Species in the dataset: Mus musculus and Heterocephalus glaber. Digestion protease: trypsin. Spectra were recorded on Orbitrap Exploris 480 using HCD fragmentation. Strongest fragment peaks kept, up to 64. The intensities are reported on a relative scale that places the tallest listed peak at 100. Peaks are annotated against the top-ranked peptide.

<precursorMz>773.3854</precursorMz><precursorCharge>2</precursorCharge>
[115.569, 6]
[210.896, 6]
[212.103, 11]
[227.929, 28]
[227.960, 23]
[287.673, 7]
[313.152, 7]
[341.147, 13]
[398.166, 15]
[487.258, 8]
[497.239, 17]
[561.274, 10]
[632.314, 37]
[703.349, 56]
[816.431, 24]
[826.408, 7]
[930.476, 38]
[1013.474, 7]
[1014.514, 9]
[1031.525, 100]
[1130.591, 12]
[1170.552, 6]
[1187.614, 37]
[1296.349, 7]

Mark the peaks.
[(561.274, "y5"), (632.314, "y6 +A"), (703.349, "y7 +A"), (816.431, "y8 +L"), (930.476, "y9 +N"), (1031.525, "y10 +T"), (1130.591, "y11 +V"), (1187.614, "y12 +G"), (212.103, "b3-H2O"), (341.147, "b4-H2O"), (398.166, "b5-H2O"), (497.239, "b6-H2O")]

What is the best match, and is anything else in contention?
AGTEGVTNLAANSANR - 99%

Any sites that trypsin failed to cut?
No, none.

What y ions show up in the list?
y5, y6, y7, y8, y9, y10, y11 and y12.